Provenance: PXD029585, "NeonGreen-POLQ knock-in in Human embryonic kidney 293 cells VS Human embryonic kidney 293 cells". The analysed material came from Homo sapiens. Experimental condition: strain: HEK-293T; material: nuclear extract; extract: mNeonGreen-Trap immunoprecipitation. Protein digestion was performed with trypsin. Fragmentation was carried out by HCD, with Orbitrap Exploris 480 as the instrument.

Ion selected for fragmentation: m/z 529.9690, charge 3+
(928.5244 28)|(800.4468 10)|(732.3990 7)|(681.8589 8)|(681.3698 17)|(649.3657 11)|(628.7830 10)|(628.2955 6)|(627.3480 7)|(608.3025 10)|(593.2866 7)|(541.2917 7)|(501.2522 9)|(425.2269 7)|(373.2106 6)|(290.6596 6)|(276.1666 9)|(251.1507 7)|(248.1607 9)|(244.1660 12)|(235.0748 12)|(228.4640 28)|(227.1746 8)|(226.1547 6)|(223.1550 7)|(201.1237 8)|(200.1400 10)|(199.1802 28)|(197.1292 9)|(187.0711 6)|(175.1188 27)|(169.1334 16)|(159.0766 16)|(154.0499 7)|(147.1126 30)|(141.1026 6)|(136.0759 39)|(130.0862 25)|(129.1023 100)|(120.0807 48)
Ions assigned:
m/z 147.1126: y(1) +K
m/z 248.1607: y(2) +T
m/z 732.3990: y(6)
m/z 928.5244: y(8) +PV
m/z 681.3698: y(12)++
m/z 227.1746: b(2) +LL
m/z 129.1023: y(1)-H2O
m/z 130.0862: y(1)-NH3
m/z 276.1666: y(5)-H2O++
m/z 649.3657: y(12)-CH4SO++
m/z 199.1802: a(2)
m/z 136.0759: immonium Y
Candidates, best first:
* LLSM(+15.99)AKPVYHAITK - 90%
Mods: oxidation on M4; Molecular formula: C73H122N18O19S; Monoisotopic mass: 1586.8854 Da; Intensity explained: 49%; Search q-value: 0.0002; Source protein: U5 small nuclear ribonucleoprotein 200 kDa helicase (SNRNP200, O75643); Protein positions: 1539-1552; Species: Homo sapiens; Residues whose order the peaks leave open: S3-K6, P7-V8, Y9-I12